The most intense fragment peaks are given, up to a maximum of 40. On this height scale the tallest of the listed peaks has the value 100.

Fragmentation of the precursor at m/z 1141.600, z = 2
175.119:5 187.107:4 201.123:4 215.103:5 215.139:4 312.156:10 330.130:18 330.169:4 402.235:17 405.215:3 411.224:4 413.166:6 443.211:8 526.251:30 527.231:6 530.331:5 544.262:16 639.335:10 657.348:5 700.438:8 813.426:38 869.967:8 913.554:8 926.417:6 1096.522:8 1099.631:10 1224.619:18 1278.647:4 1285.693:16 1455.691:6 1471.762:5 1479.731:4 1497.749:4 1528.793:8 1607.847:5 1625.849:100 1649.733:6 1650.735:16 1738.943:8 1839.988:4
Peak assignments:
  187.107 a2
  201.123 y2-NH3
  215.103 b2
  215.139 int. LT
  312.156 int. DLT-H2O
  330.130 b3
  330.169 int. DLT
  402.235 y4
  443.211 b4
  526.251 b5-H2O
  530.331 y5
  544.262 b5
  639.335 b6-H2O
  657.348 b6
  700.438 y7
  813.426 y16++
  869.967 y17++
  913.554 y10
  1099.631 y11
  1285.693 y13
  1471.762 y14
  1528.793 y15
  1607.847 y16-H2O
  1625.849 y16
  1738.943 y17
  1839.988 y18
Shortlist:
* DVDLTLPGWGEWGGVGLKPSAK 99%
Mods: none
Theoretical neutral mass: 2281.1743 Da
Bonds covered: 13 of 21

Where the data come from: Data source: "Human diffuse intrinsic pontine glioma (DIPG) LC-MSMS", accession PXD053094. Taxonomy: Homo sapiens. The peptides come from proteins digested with trypsin. The measurements used Q Exactive HF as the mass spectrometer and HCD for fragmentation.